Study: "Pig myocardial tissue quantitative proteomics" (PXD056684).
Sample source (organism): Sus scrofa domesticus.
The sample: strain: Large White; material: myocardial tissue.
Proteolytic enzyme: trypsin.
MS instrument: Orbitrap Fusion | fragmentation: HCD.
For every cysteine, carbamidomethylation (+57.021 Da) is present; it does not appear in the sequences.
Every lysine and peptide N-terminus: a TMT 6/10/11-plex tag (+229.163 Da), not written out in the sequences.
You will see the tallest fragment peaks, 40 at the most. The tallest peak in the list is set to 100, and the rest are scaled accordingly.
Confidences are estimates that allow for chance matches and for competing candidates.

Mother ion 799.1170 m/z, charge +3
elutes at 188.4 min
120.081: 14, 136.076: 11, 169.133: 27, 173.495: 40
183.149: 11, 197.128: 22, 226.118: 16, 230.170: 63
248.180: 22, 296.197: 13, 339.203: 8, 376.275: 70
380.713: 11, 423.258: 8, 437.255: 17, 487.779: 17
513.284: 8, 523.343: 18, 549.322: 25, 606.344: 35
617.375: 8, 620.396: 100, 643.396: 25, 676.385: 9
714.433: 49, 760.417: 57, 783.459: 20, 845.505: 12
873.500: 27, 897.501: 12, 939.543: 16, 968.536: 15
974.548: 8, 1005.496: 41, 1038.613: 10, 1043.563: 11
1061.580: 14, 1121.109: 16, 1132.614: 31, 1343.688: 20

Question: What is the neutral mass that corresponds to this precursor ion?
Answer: 2394.329 Da, i.e. (m/z − 1.00728) × 3.

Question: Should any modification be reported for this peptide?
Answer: Nope.

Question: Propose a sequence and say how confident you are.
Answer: YGVGPGITSAPVVANYPFK
Assignment confidence: 99%
Competing matches: nothing close

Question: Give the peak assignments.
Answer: [(120.081, "imm F"), (136.076, "imm Y"), (169.133, "int. PV-CO"), (197.128, "int. PV"), (230.170, "whole tag"), (296.197, "int. PVV"), (376.275, "y1"), (523.343, "y2"), (549.322, "b3"), (606.344, "b4"), (620.396, "y3"), (760.417, "b6"), (783.459, "y4"), (845.505, "a7"), (873.500, "b7"), (897.501, "y5"), (968.536, "y6"), (974.548, "b8"), (1043.563, "b9-H2O"), (1061.580, "b9"), (1132.614, "b10")]

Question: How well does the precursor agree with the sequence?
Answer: From the calculated m/z, 799.1190, an error of -2.6 ppm follows.

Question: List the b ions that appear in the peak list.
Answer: b3, b4, b6, b7, b8, b9 and b10.

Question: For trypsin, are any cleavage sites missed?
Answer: The peptide contains none.